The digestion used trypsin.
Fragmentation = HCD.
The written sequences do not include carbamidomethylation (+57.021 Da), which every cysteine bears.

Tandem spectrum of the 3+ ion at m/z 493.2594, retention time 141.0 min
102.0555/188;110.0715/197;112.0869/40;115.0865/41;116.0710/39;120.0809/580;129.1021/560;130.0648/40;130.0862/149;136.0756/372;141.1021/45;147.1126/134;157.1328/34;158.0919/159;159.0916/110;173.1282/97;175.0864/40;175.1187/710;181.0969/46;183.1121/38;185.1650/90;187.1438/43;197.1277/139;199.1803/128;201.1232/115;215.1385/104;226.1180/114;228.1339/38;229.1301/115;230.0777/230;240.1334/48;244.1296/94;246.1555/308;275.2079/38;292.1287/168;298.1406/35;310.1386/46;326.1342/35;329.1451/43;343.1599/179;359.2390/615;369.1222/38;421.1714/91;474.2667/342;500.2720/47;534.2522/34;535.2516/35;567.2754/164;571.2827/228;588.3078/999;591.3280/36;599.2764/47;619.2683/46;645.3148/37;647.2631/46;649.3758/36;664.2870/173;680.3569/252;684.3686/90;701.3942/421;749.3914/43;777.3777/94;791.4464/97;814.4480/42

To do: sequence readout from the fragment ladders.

The precursor m/z of 493.2594 at charge 3+ translates to a neutral mass of 1476.756 Da.

Reading the y ions from the C-terminus, with water plus a proton (19.018) as the start:
y1 175.1187: +156.1009 = R
y2 246.1555: +71.0368 = A
y3 359.2390: +113.0835 = L/I
y4 474.2667: +115.0277 = D
y5 588.3078: +114.0411 = N
y6 701.3942: +113.0864 = L/I
Whole peptide (MH+) minus the last y ion: 776.37 = a gap of unknown composition

The b series goes from the N-terminus, and its starting value is a proton (1.007):
b2 244.1296: +243.1223 = a gap, perhaps D + K, or R + S
b4 535.2516: +291.1220 = a gap, perhaps Q + Y
b5 664.2870: +129.0354 = E
b6 777.3777: +113.0907 = L/I

Combined: [gap 243.1223][gap 291.1220]ELLNDLAR. These steps give only the mass of each gap. Mass does not tell L from I, so L stands for either.

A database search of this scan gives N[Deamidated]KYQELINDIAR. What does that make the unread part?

- N[Deamidated]K: calculated 243.122, observed 243.1223
- YQ: calculated 291.122, observed 291.1220
Peptide mass: 1476.757 Da (calculated).

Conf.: 0.90
Could also be: NKYQ[Deamidated]ELINDIAR - 0.10
Peak annotations under the best match:
102.0555	imm(E)
112.0869	imm(R-NH3)
136.0756	imm(Y)
158.0919	y1-NH3
175.1187	y1
226.1180	b2-H2O
228.1339	internal IN
229.1301	y2-NH3
230.0777	internal ND
244.1296	b2
246.1555	y2
292.1287	internal YQ
343.1599	internal IND
359.2390	y3
421.1714	internal YQE
474.2667	y4
534.2522	internal YQEL
535.2516	b4
571.2827	y5-NH3
588.3078	y5
647.2631	b5-NH3
664.2870	b5
684.3686	y6-NH3
701.3942	y6
777.3777	b6